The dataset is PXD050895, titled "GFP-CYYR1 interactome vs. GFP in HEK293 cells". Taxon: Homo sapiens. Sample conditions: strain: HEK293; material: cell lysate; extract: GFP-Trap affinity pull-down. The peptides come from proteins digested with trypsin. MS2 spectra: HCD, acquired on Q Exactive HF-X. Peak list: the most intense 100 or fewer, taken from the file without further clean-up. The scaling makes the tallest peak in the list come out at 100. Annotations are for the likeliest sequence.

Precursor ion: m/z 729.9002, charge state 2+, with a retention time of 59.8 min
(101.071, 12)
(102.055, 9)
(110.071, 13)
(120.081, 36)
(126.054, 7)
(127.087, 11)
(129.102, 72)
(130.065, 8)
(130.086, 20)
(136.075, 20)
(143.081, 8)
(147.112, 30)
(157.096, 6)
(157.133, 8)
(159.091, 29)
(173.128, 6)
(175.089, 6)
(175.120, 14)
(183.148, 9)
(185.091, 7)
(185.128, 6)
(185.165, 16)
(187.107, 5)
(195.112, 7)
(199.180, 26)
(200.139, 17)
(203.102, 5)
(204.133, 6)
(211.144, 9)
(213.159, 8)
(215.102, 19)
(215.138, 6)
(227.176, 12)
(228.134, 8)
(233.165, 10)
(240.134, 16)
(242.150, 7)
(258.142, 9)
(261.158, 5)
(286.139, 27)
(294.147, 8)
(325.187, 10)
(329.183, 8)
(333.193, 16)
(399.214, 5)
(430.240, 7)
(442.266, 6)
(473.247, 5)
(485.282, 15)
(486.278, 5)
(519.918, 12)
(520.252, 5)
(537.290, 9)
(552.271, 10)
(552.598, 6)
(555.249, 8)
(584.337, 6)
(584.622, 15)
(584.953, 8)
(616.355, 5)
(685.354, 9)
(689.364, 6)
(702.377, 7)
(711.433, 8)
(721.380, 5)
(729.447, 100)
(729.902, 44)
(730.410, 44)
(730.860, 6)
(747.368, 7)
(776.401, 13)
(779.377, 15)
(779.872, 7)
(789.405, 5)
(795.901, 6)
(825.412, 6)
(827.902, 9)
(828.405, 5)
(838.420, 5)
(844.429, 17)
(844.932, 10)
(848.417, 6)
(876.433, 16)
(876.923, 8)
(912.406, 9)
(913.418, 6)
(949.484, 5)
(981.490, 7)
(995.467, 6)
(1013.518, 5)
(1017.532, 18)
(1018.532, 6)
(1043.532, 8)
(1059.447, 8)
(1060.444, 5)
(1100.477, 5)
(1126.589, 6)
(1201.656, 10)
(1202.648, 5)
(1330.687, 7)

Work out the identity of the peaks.
imm(Q) at 101.071, imm(E) at 102.055, y1-H2O at 129.102, y1-NH3 at 130.086, y1 at 147.112, imm(W) at 159.091, b2-H2O at 240.134, b2 at 258.142, b3 at 329.183, y2 at 333.193, b4 at 442.266, y5-NH3 at 685.354, y5 at 702.377, p-NH3²⁺ at 721.380, p²⁺ at 729.902, p²⁺ iso1 at 730.410, b9 at 1013.518, y8 at 1017.532, y8 iso1 at 1018.532, b10 at 1126.589, y10 at 1201.656, y11 at 1330.687

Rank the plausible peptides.
KEAISDLQQLWK
Probability: 0.99

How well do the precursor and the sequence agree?
Since the calculated m/z is 729.9012, the error works out to -1.4 ppm.

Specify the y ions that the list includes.
y1, y2, y5, y8, y10 and y11.